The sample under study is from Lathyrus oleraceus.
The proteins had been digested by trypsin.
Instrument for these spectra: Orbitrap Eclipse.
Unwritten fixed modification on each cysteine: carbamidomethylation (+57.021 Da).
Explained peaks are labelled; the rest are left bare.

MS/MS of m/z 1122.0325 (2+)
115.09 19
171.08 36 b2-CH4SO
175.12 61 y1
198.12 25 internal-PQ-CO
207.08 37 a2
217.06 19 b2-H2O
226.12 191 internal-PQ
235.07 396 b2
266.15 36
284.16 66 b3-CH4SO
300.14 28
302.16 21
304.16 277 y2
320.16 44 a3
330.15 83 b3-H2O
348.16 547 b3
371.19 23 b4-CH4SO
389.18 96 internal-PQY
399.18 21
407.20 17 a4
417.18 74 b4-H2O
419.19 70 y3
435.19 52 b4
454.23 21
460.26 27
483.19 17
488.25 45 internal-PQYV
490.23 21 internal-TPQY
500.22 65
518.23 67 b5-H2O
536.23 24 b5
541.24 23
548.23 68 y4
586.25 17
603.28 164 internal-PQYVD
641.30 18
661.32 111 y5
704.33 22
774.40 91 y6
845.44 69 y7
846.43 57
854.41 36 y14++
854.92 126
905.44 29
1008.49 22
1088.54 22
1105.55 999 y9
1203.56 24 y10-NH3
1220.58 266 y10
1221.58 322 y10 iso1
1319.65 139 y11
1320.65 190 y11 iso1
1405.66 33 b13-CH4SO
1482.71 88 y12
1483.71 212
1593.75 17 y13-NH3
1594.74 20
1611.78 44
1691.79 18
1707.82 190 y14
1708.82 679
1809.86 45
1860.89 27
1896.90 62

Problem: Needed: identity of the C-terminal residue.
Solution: Arginine (R)

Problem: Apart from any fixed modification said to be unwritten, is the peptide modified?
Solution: Yes, it has oxidation on M1.

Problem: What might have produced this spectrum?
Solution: M(+15.99)SLSTPQYVDPYALLEDER
Confidence: confident, 99%

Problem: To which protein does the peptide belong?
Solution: Tubulin alpha-6 chain (KIW84_065747, A0A9D4WHQ0, Pisum sativum), residues 188 to 206.

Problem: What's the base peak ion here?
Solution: The peak at m/z 1105.55 is the ion y9, which here means the last 9 residues (PYALLEDER), charge 1+.

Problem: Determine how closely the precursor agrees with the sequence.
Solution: The mass error is +1.8 ppm, as the calculated m/z is 1122.0305.

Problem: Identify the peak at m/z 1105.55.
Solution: The ion at m/z 1105.55 is y9, corresponding to the last 9 residues (PYALLEDER), charge 1+.